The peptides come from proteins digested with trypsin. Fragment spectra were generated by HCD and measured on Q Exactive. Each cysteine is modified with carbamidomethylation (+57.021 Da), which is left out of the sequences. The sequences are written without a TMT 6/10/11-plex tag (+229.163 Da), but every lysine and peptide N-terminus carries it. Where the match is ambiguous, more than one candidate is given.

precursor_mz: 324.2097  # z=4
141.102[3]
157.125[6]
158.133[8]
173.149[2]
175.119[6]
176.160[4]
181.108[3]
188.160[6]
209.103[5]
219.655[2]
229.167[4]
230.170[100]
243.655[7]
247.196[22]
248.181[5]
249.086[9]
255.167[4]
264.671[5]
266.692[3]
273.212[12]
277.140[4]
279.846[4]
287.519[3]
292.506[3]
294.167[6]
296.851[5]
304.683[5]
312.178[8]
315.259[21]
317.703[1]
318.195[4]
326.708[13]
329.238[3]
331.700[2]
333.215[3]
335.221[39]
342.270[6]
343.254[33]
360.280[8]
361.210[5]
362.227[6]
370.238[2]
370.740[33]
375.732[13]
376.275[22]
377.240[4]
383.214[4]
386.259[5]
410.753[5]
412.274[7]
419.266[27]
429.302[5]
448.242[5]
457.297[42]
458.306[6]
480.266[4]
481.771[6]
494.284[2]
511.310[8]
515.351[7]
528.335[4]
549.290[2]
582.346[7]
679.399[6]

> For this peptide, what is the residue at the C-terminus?
It is lysine (K).

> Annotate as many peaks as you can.
* 376.275 = y1
* 266.692 = y2^2
* 335.221 = y3^2
* 370.740 = y4^2
* 419.266 = y5^2
* 279.846 = y5^3
* 343.254 = b1
* 457.297 = b2
* 515.351 = y2-NH3
* 326.708 = y3-NH3^2
* 362.227 = y4-NH3^2
* 410.753 = y5-NH3^2
* 315.259 = a1
* 429.302 = a2
* 181.108 = internal AH-CO
* 209.103 = internal AH
* 294.167 = internal HR
* 230.170 = intact tag

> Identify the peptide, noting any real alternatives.
INPAHRK (confident)